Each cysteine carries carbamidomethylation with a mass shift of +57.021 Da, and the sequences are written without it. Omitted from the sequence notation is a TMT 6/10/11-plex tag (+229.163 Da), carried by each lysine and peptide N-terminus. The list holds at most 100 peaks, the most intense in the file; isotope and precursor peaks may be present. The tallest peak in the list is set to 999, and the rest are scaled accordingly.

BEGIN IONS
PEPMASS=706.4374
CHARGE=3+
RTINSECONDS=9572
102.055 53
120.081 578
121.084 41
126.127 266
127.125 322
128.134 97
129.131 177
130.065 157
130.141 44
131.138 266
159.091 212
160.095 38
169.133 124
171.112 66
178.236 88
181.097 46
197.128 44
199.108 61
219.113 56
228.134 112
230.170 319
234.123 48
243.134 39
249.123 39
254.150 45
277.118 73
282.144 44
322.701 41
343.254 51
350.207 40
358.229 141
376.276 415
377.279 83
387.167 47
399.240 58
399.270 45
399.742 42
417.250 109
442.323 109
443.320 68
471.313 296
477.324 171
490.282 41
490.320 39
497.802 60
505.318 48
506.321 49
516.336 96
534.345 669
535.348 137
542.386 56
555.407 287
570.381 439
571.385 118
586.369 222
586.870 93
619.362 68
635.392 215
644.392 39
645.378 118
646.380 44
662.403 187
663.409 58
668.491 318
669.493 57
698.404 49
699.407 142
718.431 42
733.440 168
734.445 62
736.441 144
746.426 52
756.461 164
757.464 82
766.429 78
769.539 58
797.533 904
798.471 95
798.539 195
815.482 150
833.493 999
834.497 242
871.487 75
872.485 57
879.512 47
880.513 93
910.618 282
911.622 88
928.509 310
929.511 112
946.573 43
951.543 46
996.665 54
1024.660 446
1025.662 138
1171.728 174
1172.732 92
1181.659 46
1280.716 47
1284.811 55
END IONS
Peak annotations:
376.276	y1 +K
477.324	y2 +T
534.345	y3 +G
635.392	y4 +T
736.441	y5 +T
833.493	y6 +P
417.250	y6++
946.573	y7 +L
343.254	b1 +L
442.323	b2 +V
555.407	b3 +L
668.491	b4 +L
797.533	b5 +E
910.618	b6 +L
1024.660	b7 +N
1171.728	b8 +F
1284.811	b9 +L
516.336	y3-H2O
718.431	y5-H2O
815.482	y6-H2O
879.512	y14-NH3++
769.539	a5
996.665	a7
171.112	internal PT-CO
181.097	internal PT-H2O
199.108	internal PT
228.134	internal LN
243.134	internal LE
102.055	immonium E
120.081	immonium F
230.170	cleaved tag
126.127	reporter ion
127.125	reporter ion
128.134	reporter ion
129.131	reporter ion
130.141	reporter ion
131.138	reporter ion
121.084	immonium F iso1
377.279	y1 iso1
535.348	y3 iso1
669.493	b4 iso1
798.539	b5 iso1
834.497	y6 iso1
911.622	b6 iso1
1025.662	b7 iso1
1172.732	b8 iso1
Peptide candidates:
  LVLLELNFLPTTGTK - 0.99
Mods: only the fixed ones
Calculated monoisotopic mass: 2116.2913 Da
Mass error: -0.4 ppm
Matched intensity: 65%
Bonds covered: 14 of 14
Protein match: 26S proteasome non-ATPase regulatory subunit 8 (PSMD8, A0ABI8AHL7)
Protein's organism: Felis catus
Neutral mass: 2116.290 Da

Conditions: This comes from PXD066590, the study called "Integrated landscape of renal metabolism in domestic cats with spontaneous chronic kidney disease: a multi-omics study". Origin (species): Felis catus. Recorded for this sample: material: kidney medulla. The peptides result from digestion with trypsin. Spectrometer: Orbitrap Fusion Lumos.